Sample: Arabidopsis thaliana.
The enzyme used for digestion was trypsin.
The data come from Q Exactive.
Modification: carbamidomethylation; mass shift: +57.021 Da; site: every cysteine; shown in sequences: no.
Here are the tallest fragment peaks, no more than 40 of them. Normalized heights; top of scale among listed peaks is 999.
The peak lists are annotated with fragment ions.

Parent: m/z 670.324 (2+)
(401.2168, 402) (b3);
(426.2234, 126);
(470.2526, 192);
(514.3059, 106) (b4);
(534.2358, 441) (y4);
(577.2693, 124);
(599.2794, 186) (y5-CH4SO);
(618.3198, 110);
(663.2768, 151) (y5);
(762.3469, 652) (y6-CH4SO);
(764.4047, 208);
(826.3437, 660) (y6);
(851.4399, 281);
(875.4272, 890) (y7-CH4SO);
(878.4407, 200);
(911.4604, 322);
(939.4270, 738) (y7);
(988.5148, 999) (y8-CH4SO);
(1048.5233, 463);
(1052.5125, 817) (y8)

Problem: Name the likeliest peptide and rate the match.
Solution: TWILYEPM[Oxidation]DR - 0.99

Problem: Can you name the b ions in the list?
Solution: b3 and b4.

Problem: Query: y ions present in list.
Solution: y4, y5, y6, y7 and y8.